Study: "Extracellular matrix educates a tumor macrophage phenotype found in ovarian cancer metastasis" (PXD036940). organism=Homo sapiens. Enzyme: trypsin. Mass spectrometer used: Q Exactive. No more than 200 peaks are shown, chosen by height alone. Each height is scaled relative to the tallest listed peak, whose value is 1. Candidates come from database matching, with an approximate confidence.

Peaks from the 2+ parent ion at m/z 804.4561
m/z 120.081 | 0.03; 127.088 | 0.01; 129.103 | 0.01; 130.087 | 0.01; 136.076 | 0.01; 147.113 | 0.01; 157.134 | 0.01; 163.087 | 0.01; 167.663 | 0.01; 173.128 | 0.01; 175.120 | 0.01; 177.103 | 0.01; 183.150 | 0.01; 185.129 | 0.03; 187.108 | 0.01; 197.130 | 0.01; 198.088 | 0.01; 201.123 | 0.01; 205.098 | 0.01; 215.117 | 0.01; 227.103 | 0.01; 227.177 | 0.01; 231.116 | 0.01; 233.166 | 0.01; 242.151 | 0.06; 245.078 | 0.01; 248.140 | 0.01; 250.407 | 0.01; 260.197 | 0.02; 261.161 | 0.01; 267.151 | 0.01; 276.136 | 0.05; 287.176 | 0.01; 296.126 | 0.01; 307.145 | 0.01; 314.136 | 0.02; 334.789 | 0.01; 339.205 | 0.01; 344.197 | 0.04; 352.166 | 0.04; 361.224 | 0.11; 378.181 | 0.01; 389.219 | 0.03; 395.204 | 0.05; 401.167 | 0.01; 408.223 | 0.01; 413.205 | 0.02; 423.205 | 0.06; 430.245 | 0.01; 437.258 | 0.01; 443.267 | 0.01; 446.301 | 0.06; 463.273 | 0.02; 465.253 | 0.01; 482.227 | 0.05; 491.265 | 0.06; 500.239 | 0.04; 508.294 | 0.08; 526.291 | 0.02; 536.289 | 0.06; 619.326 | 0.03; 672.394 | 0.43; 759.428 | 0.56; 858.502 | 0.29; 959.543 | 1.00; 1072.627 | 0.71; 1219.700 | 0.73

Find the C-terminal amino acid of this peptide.
Lysine (K).

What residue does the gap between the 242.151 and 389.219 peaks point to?
That is a gap of 147.068, so it matches phenylalanine (F) (residue mass 147.068).

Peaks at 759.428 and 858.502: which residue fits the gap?
A difference of 99.074 is observed; it matches valine (V), residue mass 99.068.

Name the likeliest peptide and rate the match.
IAGFFLTVSPESVLK
Probability correct: 0.99

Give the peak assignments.
mz,ion
147.113,y1
260.197,y2
446.301,y4
672.394,y6
759.428,y7
858.502,y8
959.543,y9
1072.627,y10
1219.700,y11
185.129,b2
242.151,b3
389.219,b4
536.289,b5
129.103,y1-H2O
130.087,y1-NH3
157.134,a2
361.224,a4
508.294,a5
173.128,internal TV-CO
177.103,internal GF-CO
187.108,internal VS
201.123,internal TV
205.098,internal GF
227.103,internal PE
233.166,internal FL-CO
261.161,internal FL
276.136,internal AGF
296.126,internal SPE-H2O
314.136,internal SPE
352.166,internal GFF
401.167,internal SPES
413.205,internal VSPE
423.205,internal AGFF
465.253,internal GFFL
526.291,internal PESVL
120.081,immonium F

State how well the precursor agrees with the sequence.
By calculation the m/z is 804.4558, which means an error of +0.4 ppm.

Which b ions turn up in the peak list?
b2, b3, b4 and b5.

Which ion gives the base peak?
At m/z 959.543 the ion is y9, which denotes the last 9 residues (TVSPESVLK), charge 1+.

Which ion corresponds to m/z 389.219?
m/z: 389.219 | Ion: b4 | Description: the first 4 residues (IAGF), charge 1+